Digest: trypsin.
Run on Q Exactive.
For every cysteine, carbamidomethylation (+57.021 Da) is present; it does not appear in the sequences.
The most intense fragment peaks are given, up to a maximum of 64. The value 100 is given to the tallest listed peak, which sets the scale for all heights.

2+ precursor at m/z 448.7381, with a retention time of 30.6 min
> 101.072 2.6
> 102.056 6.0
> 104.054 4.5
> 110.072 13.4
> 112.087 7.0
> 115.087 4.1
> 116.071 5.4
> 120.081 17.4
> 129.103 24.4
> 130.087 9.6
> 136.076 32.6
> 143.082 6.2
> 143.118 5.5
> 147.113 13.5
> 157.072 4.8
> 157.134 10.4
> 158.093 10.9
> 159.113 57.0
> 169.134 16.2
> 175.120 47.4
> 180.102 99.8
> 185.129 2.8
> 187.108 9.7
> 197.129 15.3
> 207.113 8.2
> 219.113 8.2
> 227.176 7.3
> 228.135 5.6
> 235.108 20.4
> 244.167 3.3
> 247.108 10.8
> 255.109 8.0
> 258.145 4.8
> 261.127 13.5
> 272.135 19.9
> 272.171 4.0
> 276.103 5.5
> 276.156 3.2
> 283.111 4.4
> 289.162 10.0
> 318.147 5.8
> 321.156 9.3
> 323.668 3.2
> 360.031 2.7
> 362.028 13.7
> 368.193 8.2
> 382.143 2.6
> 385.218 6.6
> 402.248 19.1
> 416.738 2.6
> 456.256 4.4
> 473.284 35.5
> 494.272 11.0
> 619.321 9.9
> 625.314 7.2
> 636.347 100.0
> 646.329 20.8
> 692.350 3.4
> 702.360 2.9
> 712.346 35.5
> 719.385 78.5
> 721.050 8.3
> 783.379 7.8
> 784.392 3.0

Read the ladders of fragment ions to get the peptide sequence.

Precursor record: m/z 448.7381 | charge 2+ | neutral mass 895.462 Da.

y ions, from the C-terminus, starting at water plus a proton (19.018):
y1 175.120: +156.102 = R
y2 289.162: +114.042 = N
y3 402.248: +113.086 = L/I
y4 473.284: +71.036 = A
y5 636.347: +163.063 = Y
y6 783.379: +147.032 = M(+15.99)
Difference between MH+ and the last y ion: 113.09 = L/I

The match is the peptide IM[+15.9949]YALNR. Its calculated mass is 895.459 Da. The masses do not tell L from I, so that choice is not read from the ladders.

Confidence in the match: 0.99
Assignments: 104.054: imm M, 112.087: imm R-NH3, 136.076: imm Y, 158.093: y1-NH3, 175.120: y1, 197.129: b2-CH4SO, 261.127: b2, 272.135: y2-NH3, 289.162: y2, 382.143: M[+15.9949]YA internal, 385.218: y3-NH3, 402.248: y3, 416.738: precursor-CH4SO 2+, 456.256: y4-NH3, 473.284: y4, 619.321: y5-NH3, 636.347: y5, 719.385: y6-CH4SO, 783.379: y6